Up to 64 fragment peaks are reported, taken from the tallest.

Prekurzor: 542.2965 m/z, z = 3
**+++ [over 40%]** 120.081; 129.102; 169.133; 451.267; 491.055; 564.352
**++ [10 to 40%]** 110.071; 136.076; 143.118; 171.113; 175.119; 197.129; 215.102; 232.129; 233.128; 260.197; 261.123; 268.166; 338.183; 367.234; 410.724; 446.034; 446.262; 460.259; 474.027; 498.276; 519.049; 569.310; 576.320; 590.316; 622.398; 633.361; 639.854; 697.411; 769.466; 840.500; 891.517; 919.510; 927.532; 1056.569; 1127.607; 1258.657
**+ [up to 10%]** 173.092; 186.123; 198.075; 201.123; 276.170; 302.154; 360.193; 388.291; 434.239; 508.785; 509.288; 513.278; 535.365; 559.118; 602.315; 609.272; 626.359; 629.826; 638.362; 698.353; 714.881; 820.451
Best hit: PVAVMAESAFSFKKL - secure
Modifications: none | Mass error: -1.1 ppm | Intensity explained: 34% | From protein: COP9 signalosome complex subunit 8 (COPS8, Q99627) | Organism: Homo sapiens | Neutral mass: 1623.868 Da | Residues whose order the peaks leave open: P1-V2, K14-L15
Fragment matches:
- imm F, 120.081
- a2, 169.133
- b2, 197.129
- y2, 260.197
- b3, 268.166
- int. AVM, 302.154
- b4, 367.234
- y3, 388.291
- b5, 498.276
- y4, 535.365
- b6, 569.310
- y5, 622.398
- y11(2+), 629.826
- b7, 698.353
- y13(2+), 714.881
- y6, 769.466
- y7, 840.500
- y8, 927.532
- y9, 1056.569
- y10, 1127.607
- y11, 1258.657

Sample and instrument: The study's record names Escherichia coli and Homo sapiens. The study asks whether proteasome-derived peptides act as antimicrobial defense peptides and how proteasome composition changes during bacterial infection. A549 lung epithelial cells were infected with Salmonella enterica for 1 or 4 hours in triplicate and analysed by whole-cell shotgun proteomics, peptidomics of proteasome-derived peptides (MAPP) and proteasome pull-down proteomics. The sample: strain: A549; material: cells. Digestion protocol: none (no protease). These are HCD spectra acquired on Orbitrap Exploris 480.